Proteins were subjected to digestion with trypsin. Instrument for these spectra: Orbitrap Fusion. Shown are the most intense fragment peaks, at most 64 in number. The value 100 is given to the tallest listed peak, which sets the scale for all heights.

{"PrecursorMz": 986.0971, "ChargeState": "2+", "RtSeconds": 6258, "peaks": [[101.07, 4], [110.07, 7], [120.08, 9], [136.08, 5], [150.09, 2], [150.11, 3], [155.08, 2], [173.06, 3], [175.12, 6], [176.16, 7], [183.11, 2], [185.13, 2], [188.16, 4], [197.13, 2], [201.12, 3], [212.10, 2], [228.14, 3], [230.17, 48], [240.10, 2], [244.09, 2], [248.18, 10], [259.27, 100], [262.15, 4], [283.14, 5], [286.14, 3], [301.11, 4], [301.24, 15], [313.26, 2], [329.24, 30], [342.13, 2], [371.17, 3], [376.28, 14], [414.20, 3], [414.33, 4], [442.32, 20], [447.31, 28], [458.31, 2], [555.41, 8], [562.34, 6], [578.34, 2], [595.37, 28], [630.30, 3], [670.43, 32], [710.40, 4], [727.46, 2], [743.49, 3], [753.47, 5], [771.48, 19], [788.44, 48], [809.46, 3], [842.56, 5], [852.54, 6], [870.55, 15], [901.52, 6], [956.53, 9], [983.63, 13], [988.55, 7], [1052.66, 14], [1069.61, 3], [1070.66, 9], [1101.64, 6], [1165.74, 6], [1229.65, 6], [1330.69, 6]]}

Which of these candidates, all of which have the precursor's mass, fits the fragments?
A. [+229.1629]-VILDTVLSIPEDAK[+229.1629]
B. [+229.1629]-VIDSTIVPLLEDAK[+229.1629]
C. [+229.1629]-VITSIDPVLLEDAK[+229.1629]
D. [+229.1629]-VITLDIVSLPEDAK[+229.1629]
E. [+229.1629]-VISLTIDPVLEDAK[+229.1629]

Answer A: [+229.1629]-VILDTVLSIPEDAK[+229.1629].

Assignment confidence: confident
Peak identities: 183.11 int TV-H2O, 201.12 int TV, 230.17 cleaved tag, 301.24 a1+, 329.24 b1+, 342.13 int PED, 376.28 y1+, 414.33 a2+, 442.32 b2+, 447.31 y2+, 555.41 b3+, 562.34 y3+, 670.43 b4+, 743.49 a5+, 753.47 b5-H2O+, 771.48 b5+, 788.44 y5+, 842.56 a6+, 852.54 b6-H2O+, 870.55 b6+, 901.52 y6+, 983.63 b7+, 988.55 y7+, 1052.66 b8-H2O+, 1070.66 b8+, 1101.64 y8+, 1165.74 b9-H2O+